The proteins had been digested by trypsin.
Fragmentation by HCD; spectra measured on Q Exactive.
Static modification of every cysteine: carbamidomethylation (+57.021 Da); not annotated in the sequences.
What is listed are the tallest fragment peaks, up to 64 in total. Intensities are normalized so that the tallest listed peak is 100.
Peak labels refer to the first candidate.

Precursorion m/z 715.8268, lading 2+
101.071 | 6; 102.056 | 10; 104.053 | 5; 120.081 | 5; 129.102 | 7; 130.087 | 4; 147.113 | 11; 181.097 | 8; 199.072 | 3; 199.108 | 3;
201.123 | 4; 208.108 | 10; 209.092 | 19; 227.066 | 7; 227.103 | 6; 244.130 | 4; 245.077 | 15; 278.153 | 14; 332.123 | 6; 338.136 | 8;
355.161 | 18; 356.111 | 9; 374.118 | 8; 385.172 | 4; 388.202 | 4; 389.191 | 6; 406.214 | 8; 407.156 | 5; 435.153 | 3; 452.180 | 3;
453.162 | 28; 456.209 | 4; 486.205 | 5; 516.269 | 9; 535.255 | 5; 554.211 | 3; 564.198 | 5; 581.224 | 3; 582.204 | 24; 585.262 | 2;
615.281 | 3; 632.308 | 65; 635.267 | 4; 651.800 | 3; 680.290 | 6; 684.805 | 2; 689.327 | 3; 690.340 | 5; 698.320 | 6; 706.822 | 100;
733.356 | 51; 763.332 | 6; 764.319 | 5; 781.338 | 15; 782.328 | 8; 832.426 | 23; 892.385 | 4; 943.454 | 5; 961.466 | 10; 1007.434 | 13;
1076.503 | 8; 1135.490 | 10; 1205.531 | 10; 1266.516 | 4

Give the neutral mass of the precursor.
Computed: 1429.639 Da. Method: (m/z − 1.00728) × 2.

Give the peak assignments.
y1 +K at 147.113, y2 +M at 278.153, y3 +Q at 406.214, y4 +E at 535.255, y5 +P at 632.308, y6 +T at 733.356, y7 +V at 832.426, y8 +E at 961.466, y9 +D at 1076.503, y10 +E at 1205.531, y11++ +P at 651.800, b3 +QPE at 355.161, y1-H2O at 129.102, y1-NH3 at 130.087, y3-H2O at 388.202, y5-NH3 at 615.281, y8-H2O at 943.454, b2-H2O at 208.108, b2-NH3 at 209.092, b3-NH3 at 338.136, b4-H2O at 452.180, b4-NH3 at 453.162, b5-H2O at 581.224, b5-NH3 at 582.204, b6-H2O at 680.290, b7-H2O at 781.338, b7-NH3 at 782.328, b9-H2O at 1007.434, b10-H2O at 1135.490, a1 at 101.071, precursor-H2O++ at 706.822, int(TP-H2O) at 181.097, int(TP) at 199.108, int(VT) at 201.123, int(ED-H2O) at 227.066, int(PE) at 227.103, int(ED) at 245.077, int(EDE-H2O) at 356.111, int(EDE) at 374.118, int(TPEQ) at 456.209, int(PEQM) at 486.205, immonium E at 102.056, immonium M at 104.053

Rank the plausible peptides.
#1 QPEDEVTPEQMK, 0.99

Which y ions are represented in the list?
y1, y2, y3, y4, y5, y6, y7, y8, y9, y10 and y11.

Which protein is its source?
U3 small nucleolar RNA-associated protein 11 (UTP11, E1BU24, Gallus gallus), residues 84 to 95.